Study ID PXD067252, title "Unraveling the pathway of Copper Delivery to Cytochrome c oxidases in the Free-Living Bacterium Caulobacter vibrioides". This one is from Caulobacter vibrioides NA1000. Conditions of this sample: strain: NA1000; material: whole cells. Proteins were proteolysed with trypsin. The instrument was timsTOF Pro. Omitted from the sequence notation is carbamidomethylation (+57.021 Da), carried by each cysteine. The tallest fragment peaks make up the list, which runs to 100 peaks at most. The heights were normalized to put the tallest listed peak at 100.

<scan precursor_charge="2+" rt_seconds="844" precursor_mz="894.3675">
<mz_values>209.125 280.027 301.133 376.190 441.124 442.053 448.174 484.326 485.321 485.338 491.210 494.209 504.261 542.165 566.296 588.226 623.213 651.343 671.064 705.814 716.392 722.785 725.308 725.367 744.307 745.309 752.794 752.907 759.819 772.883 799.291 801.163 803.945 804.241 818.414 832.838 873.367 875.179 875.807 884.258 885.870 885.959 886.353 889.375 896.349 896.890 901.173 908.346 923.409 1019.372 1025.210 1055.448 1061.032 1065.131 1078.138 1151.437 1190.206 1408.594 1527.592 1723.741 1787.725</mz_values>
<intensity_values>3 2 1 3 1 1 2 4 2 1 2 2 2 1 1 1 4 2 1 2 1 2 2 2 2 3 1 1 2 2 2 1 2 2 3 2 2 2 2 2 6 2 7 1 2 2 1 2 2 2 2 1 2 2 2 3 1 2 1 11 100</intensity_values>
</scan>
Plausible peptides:
  YHM[Oxidation]GASSDREFDDNK | 0.90
Modified residues: oxidation on M3
Matched intensity: 9%
Bond coverage: 6 of 14
Precursor neutral mass: 1786.720 Da
Peak labels: 301.133 = b_2; 376.190 = y_3; 448.174 = b_3; 491.210 = y_4; 744.307 = y_13++; 885.870 = prec-NH3++; 923.409 = y_7; 1527.592 = b_13